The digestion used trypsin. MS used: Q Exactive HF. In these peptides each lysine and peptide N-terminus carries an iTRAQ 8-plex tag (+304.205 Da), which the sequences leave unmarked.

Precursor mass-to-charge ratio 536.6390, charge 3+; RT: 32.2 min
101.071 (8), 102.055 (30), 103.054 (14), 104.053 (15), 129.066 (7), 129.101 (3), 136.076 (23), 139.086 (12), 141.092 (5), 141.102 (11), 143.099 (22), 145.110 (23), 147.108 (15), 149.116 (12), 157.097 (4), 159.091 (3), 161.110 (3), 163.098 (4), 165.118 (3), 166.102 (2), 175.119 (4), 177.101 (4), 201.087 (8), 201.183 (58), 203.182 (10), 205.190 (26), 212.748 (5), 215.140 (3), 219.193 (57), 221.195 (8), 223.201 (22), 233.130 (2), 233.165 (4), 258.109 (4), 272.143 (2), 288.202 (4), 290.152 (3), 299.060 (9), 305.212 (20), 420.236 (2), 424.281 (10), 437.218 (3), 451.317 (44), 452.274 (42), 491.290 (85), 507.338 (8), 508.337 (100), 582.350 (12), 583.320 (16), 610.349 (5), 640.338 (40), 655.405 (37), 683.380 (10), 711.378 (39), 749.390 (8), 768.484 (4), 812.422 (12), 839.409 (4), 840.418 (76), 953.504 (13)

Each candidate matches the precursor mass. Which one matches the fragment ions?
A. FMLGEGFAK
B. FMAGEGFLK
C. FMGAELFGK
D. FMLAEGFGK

Which one? C, FMGAELFGK. Counting the matched b and y ions gives 3 for A, 6 for B, 10 for C and 6 for D.

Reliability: near certain
What each peak is:
ion	m/z
y1	451.317
y2	508.337
y3	655.405
y4	768.484
b1	452.274
b2	583.320
b3	640.338
b4	711.378
b5	840.418
b6	953.504
a1	424.281
a4	683.380
a5	812.422
int GA-CO	101.071
int GA	129.066
int AE	201.087
int GAE	258.109
imm. E	102.055
imm. M	104.053
cleaved tag	305.212